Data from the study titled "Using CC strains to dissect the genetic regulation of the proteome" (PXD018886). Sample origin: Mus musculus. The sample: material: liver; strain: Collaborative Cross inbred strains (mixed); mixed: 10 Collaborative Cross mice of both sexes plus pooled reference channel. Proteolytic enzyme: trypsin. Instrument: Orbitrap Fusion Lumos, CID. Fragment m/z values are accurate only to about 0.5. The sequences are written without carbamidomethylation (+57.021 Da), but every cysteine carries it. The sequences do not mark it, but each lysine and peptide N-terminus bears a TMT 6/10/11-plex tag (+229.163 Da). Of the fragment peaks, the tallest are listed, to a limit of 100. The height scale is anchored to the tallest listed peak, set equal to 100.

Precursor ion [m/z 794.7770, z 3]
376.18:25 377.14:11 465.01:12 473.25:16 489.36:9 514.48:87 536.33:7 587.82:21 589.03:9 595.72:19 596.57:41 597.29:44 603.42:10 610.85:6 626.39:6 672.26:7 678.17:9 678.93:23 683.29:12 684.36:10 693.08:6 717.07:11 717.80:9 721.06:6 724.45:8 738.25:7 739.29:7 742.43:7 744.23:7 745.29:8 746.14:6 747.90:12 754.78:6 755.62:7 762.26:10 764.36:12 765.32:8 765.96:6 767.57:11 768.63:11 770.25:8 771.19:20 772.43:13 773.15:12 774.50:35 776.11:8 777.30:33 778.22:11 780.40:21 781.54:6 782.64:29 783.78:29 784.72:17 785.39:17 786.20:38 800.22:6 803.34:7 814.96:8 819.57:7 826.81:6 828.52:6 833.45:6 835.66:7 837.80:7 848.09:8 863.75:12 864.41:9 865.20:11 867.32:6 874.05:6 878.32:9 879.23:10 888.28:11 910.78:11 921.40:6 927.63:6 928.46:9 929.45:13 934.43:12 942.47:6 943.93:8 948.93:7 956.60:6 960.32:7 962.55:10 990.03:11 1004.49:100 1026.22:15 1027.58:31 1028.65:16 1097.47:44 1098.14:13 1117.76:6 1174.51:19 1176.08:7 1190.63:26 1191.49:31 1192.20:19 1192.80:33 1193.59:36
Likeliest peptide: IVLAGMNVYPSEFENIK
ID confidence: near certain, 99%
Modified residues: only the fixed ones | Molecular formula: C104[13C]8H178N22[15N]2O30S | Theoretical neutral mass: 2381.3070 Da | Explained intensity: 27% | Bond coverage: 8 of 16 | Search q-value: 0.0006 | Protein match: Protein disulfide-isomerase A5 (Pdia5, Q921X9) | Residues: 201-217 | Protein's organism: Mus musculus | Cleavage: one end was not made by the enzyme | Residues whose order the peaks leave open: I1-A4, G5-M6, P10-E14
Matched peaks:
mz,ion
376.18,y1
489.36,y2
603.42,y3
597.29,y8 2+
785.39,y11 2+
626.39,b4
928.46,b7
1027.58,b8
514.48,b8 2+
1190.63,b9
595.72,b9 2+
1004.49,b16 2+
1028.65,b8 M+1